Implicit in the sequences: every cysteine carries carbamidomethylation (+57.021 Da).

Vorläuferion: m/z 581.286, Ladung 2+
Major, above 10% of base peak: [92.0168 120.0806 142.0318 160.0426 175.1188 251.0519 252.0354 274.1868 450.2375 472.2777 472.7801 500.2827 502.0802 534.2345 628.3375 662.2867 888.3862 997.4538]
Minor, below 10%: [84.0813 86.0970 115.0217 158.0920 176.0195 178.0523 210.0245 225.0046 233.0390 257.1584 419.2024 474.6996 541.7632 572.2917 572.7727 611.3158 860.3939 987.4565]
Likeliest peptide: FDRDQPEVR
Match confidence: 99%
Other candidates: none close
PTMs: none | Cleavages seen: 6 of 8 | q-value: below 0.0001 | Protein match: NAD-specific glutamate dehydrogenase (gdhB, Q9HZE0) | Location: 70-78 | Organism: Pseudomonas aeruginosa | Order not shown by the fragments: F1-D2, P6-E7
Peaks accounted for: 274.1868 -> y2, 888.3862 -> b7, 450.2375 -> y7 2+, 175.1188 -> y1, 534.2345 -> b4, 628.3375 -> y5, 120.0806 -> immonium F, 997.4538 -> y8-NH3, 500.2827 -> y4, 662.2867 -> b5, 987.4565 -> b8, 860.3939 -> a7, 419.2024 -> b3, 572.7727 -> precursor-NH3 2+, 611.3158 -> y5-NH3, 257.1584 -> y2-NH3, 158.0920 -> y1-NH3

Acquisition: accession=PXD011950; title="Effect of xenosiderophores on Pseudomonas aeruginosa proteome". The sample under study is from Pseudomonas aeruginosa PAO1. Experimental condition: strain: PAO1; material: cell lysate; medium: iron-starvation medium. The protein sample was treated with trypsin for digestion. Run on Q Exactive.